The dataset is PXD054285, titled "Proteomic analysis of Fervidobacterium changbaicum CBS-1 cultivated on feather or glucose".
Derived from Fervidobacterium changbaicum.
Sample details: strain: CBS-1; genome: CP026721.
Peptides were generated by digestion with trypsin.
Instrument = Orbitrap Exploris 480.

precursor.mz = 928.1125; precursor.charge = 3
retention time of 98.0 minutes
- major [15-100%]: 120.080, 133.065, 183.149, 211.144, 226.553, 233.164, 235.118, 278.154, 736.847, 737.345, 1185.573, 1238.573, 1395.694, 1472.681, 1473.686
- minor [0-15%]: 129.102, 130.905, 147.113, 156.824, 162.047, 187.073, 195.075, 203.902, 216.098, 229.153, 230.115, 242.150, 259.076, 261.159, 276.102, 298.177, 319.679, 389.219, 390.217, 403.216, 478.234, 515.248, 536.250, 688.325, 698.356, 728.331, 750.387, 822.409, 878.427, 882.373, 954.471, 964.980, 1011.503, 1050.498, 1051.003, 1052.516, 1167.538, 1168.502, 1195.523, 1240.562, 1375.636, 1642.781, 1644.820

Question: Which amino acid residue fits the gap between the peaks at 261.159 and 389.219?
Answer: That is a gap of 128.060, so it matches glutamine (Q) (residue mass 128.059).

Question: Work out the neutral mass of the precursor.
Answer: Using (m/z − 1.00728) × 3, the mass is 2781.316 Da.

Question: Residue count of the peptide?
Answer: Length: 25 residues.

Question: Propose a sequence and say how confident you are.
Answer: FLQM(ox)FGDTALGIPHADFENALAEMK
P(correct): 99%
Lower-ranked matches: none found

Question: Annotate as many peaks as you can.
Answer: y13+ isotope 1473.686; y13+ 1472.681; a2+ 233.164; immonium F 120.080; y13++ isotope 737.345; y13++ 736.847; y11+ 1238.573; y2+ 278.154; y9+ 1052.516; b3+ 389.219; y12+ 1375.636; y10+ 1167.538; y1+ 147.113; y16++ 878.427; b2+ 261.159; y13-NH3++ 728.331; y4+ 478.234; y20++ isotope 1051.003; y1-H2O+ 129.102; y15+ 1642.781; y12++ 688.325; y20++ 1050.498; internal ALG 242.150; b4+ 536.250

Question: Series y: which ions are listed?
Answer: y1, y2, y4, y9, y10, y11, y12, y13, y15, y16 and y20.